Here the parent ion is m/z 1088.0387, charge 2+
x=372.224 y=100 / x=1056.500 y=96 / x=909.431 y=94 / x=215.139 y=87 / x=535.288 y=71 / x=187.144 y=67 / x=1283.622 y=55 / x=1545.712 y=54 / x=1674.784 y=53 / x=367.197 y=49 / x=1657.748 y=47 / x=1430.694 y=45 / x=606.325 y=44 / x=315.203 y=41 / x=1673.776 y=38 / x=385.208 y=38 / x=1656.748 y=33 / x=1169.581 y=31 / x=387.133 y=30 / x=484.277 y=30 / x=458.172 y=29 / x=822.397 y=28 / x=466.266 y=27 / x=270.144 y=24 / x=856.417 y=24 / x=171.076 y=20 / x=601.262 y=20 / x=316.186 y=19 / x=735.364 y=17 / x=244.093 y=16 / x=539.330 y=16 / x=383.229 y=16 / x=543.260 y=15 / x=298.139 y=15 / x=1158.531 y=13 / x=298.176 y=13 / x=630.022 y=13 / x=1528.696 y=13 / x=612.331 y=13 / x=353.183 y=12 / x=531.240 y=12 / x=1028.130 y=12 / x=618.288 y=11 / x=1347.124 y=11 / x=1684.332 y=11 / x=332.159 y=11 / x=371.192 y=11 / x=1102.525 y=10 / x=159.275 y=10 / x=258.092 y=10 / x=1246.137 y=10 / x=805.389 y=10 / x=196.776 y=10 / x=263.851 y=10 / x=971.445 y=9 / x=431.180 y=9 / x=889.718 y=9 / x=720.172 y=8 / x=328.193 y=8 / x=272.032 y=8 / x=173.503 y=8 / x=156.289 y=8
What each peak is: 315.203 is y3, 372.224 is y4, 535.288 is y5, 606.325 is y6, 735.364 is y7, 822.397 is y8, 909.431 is y9, 1056.500 is y10, 1169.581 is y11, 1283.622 is y12, 1430.694 is y13, 1545.712 is y14, 1673.776 is y15, 215.139 is b2, 316.186 is b3, 1528.696 is y14-17, 1656.748 is y15-17, 298.176 is b3-18, 385.208 is b4-18, 484.277 is b5-18, 612.331 is b6-18, 187.144 is a2, 244.093 is internal QD, 1657.748 is y15-17 iso1, 1674.784 is y15 iso1
Likeliest peptide: TLTSVQDFNLFSSEAYGPAK (confidence 99%)
Modifications: none
Elemental formula: C98H147N23O33
Calculated mass: 2174.0532 Da
Precursor error: +4.4 ppm
Share of listed intensity explained: 68%
Observed mass: 2174.063 Da
Order taken from the database: T1-L2, S4-V5, P18-K20

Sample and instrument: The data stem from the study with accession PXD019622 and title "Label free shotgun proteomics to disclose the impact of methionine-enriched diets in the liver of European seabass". The sample derives from Dicentrarchus labrax. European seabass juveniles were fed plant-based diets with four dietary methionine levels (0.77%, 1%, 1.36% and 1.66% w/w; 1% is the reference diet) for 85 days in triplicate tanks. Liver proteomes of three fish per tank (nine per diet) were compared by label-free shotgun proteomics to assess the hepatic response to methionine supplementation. The proteins underwent trypsin digestion. Instrument used: Q Exactive.